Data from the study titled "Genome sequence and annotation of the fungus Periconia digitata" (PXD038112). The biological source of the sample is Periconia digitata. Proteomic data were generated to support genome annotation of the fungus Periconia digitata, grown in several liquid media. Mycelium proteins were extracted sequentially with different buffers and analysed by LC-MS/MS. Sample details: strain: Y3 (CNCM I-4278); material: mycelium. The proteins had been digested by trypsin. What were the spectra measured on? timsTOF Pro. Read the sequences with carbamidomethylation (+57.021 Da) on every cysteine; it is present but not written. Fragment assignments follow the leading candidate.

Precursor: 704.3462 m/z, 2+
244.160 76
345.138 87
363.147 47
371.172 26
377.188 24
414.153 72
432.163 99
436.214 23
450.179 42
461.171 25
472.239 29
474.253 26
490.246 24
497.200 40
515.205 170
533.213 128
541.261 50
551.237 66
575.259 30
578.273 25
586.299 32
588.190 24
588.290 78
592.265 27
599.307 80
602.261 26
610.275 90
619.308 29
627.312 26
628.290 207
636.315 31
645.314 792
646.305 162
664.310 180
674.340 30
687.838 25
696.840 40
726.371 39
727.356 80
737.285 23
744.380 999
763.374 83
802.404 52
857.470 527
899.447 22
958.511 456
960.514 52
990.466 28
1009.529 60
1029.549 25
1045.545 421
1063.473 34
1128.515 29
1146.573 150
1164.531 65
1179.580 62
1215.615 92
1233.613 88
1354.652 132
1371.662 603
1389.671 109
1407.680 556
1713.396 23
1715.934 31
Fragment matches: [(244.160, "y2"), (588.290, "y5"), (645.314, "y6"), (744.380, "y7"), (857.470, "y8"), (958.511, "y9"), (1045.545, "y10"), (1146.573, "y11"), (1233.613, "y12"), (363.147, "b4"), (450.179, "b5"), (664.310, "b7"), (763.374, "b8"), (1063.473, "b11"), (1164.531, "b12"), (627.312, "y6-H2O"), (628.290, "y6-NH3"), (726.371, "y7-H2O"), (727.356, "y7-NH3"), (1215.615, "y12-H2O"), (345.138, "b4-H2O"), (432.163, "b5-H2O"), (533.213, "b6-H2O"), (646.305, "b7-H2O"), (636.315, "a7"), (1407.680, "p")]
Peptide: SSSTSTIVGDQTPK
Confidence: almost certain
Monoisotopic mass: 1406.6889 Da | Precursor mass error: -7.8 ppm | Explained intensity: 71% | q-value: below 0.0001 | Source protein: non-specific serine/threonine protein kinase (PDIGIT_LOCUS10793, A0A9W4ULT2) | Protein's organism: Periconia digitata